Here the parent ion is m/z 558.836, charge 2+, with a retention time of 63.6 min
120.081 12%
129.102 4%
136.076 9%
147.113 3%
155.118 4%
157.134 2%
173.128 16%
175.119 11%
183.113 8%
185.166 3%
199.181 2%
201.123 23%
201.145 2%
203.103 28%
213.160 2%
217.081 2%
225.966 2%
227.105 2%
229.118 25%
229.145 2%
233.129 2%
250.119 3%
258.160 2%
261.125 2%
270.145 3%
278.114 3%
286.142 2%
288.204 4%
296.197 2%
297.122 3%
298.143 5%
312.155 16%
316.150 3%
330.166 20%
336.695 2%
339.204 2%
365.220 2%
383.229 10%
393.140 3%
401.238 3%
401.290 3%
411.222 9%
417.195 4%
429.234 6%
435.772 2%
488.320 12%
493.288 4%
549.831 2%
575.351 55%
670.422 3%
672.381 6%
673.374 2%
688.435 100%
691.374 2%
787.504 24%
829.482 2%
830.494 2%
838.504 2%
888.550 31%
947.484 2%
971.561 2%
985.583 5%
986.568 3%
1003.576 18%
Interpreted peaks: {"y(1)": 175.119, "internal VL-CO": 185.166, "a(2)": 201.123, "internal VL": 213.160, "internal DT": 217.081, "b(2)": 229.118, "y(2)": 288.204, "internal DTV-H2O": 298.143, "b(3)-H2O": 312.155, "internal DTV": 316.150, "b(3)": 330.166, "a(4)": 401.238, "y(3)": 401.290, "b(4)-H2O": 411.222, "b(4)": 429.234, "y(8)-H2O^2+": 435.772, "y(4)": 488.320, "y(9)-H2O^2+": 493.288, "precursor-H2O^2+": 549.831, "y(5)": 575.351, "y(6)-H2O": 670.422, "y(6)": 688.435, "y(7)": 787.504, "y(8)": 888.550, "y(9)": 1003.576}
Suggested sequence: LDTVLSSLLR (confidence 99%)
PTMs: none
Chemical formula: C49H89N13O16
Share of listed intensity explained: 70%
Bond coverage: 9 of 9
Neutral mass: 1115.657 Da

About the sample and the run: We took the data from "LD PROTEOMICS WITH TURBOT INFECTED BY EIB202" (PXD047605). Organism: Scophthalmus maximus. Turbot were injected intraperitoneally with PBS, live Edwardsiella piscicida EIB202, or inactivated EIB202 to test how immune stimulation changes the liver lipid droplet proteome. Liver lipid droplets were isolated 48 hours after injection and analysed by label-free quantitative proteomics. Sample conditions: material: liver lipid droplets; time: 48 hours post-injection; treatment: PBS injection (control). Digest: trypsin. MS instrument: Q Exactive HF | fragmentation: HCD.